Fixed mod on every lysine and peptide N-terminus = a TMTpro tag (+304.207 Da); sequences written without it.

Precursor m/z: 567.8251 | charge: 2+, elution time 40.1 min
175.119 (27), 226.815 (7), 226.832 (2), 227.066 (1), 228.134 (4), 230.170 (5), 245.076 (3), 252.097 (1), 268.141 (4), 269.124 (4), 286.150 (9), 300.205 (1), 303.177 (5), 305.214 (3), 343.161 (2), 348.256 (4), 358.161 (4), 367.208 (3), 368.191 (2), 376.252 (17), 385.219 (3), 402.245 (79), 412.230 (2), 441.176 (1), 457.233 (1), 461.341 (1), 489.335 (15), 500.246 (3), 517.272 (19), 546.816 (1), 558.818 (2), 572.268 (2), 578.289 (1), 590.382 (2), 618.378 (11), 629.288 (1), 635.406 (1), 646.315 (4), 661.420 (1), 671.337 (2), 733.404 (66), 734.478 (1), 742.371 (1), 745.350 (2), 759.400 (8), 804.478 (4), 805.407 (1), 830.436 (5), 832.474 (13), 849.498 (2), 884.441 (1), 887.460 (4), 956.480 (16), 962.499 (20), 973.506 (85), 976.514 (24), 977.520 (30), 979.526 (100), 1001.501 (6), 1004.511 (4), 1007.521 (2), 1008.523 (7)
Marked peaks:
175.119	y1 +R
303.177	y2 +Q
402.245	y3 +V
517.272	y4 +D
646.315	y5 +E
759.400	y6 +I
376.252	b1 +A
489.335	b2 +I
618.378	b3 +E
733.404	b4 +D
832.474	b5 +V
286.150	y2-17
385.219	y3-17
500.246	y4-17
629.288	y5-17
742.371	y6-17
348.256	a1
461.341	a2
590.382	a3
804.478	a5
558.818	parent-18^2+
227.066	int. ED-18
228.134	int. VQ
245.076	int. ED
343.161	int. DVQ
358.161	int. IED
305.214	intact tag
Best candidate: AIEDVQR - high
Modifications: only the fixed ones; Elemental formula: C42[13C]7H84N12[15N]2O16; Theoretical neutral mass: 1133.6365 Da; Backbone bonds with an ion: 6 of 6; From protein: Oxidoreductase family protein (Bd1496, Q6MMX6); Position in protein: 298-304; Measured neutral mass: 1133.636 Da; Residues the ladder does not order: none

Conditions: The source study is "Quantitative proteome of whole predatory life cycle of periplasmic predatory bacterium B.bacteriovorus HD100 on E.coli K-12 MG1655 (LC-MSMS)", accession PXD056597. In terms of species, the sample is from Bdellovibrio bacteriovorus HD100. The peptides come from proteins digested with trypsin. Data were collected on Orbitrap Fusion Lumos.